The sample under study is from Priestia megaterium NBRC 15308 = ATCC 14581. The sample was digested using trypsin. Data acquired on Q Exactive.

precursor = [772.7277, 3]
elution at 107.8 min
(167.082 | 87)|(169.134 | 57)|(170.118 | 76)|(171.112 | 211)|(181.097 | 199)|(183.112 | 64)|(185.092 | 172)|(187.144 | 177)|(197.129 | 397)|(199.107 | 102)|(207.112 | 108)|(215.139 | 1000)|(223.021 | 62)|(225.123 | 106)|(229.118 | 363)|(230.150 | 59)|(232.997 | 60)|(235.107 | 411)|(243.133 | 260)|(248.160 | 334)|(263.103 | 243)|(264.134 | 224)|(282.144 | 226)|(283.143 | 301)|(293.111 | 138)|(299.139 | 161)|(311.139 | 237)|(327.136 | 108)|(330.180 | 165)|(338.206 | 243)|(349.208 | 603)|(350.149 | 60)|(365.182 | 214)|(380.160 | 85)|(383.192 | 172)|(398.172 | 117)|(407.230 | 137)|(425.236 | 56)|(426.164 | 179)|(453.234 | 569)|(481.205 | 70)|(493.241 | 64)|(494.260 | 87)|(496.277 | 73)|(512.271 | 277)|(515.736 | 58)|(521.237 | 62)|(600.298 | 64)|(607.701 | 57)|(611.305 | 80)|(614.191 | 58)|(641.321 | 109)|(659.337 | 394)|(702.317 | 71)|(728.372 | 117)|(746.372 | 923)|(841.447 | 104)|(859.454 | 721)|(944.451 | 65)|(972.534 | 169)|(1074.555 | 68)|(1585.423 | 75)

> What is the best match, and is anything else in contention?
EILDFYYPTTTLLSFYTTK
Confidence: 0.99

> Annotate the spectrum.
  248.16 y(2)
  349.21 y(3)
  512.27 y(4)
  659.34 y(5)
  746.37 y(6)
  859.45 y(7)
  972.53 y(8)
  243.13 b(2)
  230.15 y(2)-18
  494.26 y(4)-18
  841.45 y(7)-18
  225.12 b(2)-18
  338.21 b(3)-18
  453.23 b(4)-18
  600.30 b(5)-18
  215.14 a(2)
  171.11 internal PT-28
  181.10 internal PT-18
  199.11 internal PT
  207.11 internal SF-28
  229.12 internal LD
  235.11 internal SF
  263.10 internal DF
  283.14 internal FY-28
  299.14 internal YY-28
  311.14 internal FY
  327.14 internal YY
  380.16 internal SFY-18
  398.17 internal SFY
  426.16 internal DFY

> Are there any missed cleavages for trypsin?
Missed cleavages: none.

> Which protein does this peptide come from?
Amidase enhancer domain protein (lytB, A0A0B6AHN6), residues 411 to 429.

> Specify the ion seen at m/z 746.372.
The signal at m/z 746.372 is annotated y(6): the last 6 residues (SFYTTK), charge 1+.